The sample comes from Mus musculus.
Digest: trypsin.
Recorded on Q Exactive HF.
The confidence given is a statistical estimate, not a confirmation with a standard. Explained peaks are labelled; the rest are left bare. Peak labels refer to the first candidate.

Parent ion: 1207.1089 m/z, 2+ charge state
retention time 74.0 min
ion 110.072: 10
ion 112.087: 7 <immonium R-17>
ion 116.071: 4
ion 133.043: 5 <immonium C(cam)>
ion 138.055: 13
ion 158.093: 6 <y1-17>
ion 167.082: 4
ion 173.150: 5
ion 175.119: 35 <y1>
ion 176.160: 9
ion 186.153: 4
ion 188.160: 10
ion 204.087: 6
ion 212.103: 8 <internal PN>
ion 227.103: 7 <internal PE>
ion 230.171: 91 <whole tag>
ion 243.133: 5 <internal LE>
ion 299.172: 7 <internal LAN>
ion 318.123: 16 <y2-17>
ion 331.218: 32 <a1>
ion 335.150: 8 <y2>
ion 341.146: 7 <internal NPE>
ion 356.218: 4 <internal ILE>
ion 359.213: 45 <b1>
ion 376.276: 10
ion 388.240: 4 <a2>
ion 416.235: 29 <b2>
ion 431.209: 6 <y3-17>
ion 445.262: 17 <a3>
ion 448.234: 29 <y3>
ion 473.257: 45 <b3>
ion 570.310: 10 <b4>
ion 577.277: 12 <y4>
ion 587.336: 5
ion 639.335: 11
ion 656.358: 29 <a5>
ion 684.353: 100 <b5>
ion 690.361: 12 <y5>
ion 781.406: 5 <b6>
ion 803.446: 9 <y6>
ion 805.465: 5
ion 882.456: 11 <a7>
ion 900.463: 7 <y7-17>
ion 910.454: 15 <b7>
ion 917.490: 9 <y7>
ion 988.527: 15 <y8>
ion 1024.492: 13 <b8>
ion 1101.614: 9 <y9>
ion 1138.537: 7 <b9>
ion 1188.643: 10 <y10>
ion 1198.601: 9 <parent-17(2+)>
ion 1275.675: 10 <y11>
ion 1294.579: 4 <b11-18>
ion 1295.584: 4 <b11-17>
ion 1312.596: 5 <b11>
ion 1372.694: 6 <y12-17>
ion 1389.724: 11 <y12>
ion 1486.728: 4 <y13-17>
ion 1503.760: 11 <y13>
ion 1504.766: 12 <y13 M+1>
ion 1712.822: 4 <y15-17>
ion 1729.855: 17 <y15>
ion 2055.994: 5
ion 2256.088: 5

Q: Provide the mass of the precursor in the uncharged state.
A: Take the m/z, subtract 1.00728, multiply what remains by 2, and you get 2412.203 Da.

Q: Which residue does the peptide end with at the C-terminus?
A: R, that is, arginine.

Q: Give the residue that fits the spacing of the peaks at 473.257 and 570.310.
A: Here the gap is 97.053, a match for proline (P) with its residue mass of 97.053.

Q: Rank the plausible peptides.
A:
* (+229.16)-EGGPNPENNSSLANILELC(+57.02)R: 0.99

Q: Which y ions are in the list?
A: y1, y2, y3, y4, y5, y6, y7, y8, y9, y10, y11, y12, y13 and y15.

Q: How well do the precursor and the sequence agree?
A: Calculation gives m/z 1207.1026, hence an error of +5.2 ppm.

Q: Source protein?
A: Translational activator of cytochrome c oxidase 1 (Taco1, Q8K0Z7), residues 91 to 110.

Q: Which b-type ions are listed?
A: b1, b2, b3, b4, b5, b6, b7, b8, b9 and b11.